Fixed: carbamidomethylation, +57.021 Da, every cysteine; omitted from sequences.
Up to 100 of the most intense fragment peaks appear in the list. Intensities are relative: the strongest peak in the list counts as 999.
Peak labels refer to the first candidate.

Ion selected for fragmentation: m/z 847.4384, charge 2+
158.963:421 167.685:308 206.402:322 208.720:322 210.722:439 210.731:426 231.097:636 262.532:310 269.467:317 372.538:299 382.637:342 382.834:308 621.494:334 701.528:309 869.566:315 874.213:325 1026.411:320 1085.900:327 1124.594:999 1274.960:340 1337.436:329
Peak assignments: y9 (1124.594), b2 +TE (231.097)
Proposed sequence: TEEPIPLQYSFELK
Chance of being right: 0.60
Observed mass: 1692.862 Da

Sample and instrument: The sample was sourced from Candidatus Nitrosocaldus cavascurensis. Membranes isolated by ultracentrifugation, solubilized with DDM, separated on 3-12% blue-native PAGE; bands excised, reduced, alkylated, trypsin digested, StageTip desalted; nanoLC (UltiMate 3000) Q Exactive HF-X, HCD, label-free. Sample conditions: material: cell membrane fraction; medium: freshwater medium with 1 mM ammonium chloride and 1 mM pyruvate; setting: bioreactor batch culture at 68 °C, pH 7.0; extract: n-dodecyl-beta-D-maltoside solubilized membrane proteins, blue-native PAGE gel bands. Proteins were digested with trypsin. Multiply charged fragments may be listed at their singly charged m/z, since the data were charge-deconvoluted.